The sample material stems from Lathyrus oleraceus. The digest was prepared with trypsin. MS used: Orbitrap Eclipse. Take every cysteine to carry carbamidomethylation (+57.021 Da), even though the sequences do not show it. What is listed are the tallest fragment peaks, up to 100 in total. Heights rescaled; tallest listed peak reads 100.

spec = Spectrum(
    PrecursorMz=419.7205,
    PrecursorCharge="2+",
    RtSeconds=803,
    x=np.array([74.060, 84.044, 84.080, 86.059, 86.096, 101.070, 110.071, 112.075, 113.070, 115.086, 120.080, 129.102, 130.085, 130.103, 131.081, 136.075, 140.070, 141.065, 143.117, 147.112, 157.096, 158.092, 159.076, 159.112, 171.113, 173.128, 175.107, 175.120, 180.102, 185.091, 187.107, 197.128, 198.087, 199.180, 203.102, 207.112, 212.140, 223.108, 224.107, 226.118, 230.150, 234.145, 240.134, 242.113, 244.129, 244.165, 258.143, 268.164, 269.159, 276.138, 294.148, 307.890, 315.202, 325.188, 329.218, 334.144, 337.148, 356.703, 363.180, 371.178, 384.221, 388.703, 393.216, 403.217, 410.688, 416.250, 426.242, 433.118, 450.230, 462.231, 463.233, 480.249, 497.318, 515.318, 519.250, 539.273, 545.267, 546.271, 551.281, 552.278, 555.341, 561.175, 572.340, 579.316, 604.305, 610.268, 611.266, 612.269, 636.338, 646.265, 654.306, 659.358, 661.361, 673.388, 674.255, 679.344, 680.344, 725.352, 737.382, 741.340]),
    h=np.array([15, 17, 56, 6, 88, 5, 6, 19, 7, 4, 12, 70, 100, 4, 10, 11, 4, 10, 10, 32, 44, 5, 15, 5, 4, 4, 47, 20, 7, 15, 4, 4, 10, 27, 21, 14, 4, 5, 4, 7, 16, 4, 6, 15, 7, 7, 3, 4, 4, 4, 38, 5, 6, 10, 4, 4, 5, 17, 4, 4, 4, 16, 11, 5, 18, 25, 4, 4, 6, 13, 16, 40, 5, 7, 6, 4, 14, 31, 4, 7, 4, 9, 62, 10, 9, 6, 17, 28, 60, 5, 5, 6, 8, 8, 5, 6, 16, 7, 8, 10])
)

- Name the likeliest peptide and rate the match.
  - TTGVSVM(ox)K	almost certain

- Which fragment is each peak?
  74.060 = a1, 84.080 = Imm-K-17, 129.102 = y1-18, 130.085 = y1-17, 130.103 = y1-18+i, 147.112 = y1, 175.107 = a2, 185.091 = b2-18, 203.102 = b2, 226.118 = int GVS-18, 230.150 = y2-64, 240.134 = int TGV-18, 242.113 = b3-18, 244.129 = int GVS, 258.143 = int TGV, 276.138 = y2-18, 294.148 = y2, 329.218 = y3-64, 334.144 = int SVM(ox), 393.216 = y3, 416.250 = y4-64, 480.249 = y4, 515.318 = y5-64, 572.340 = y6-64, 579.316 = y5, 636.338 = y6, 673.388 = y7-64, 737.382 = y7

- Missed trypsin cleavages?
  Missed sites: 0.

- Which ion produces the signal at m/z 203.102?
  The identity of the m/z 203.102 peak is b2: the first 2 residues (TT), charge 1+.

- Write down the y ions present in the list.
  y1, y2, y3, y4, y5, y6 and y7.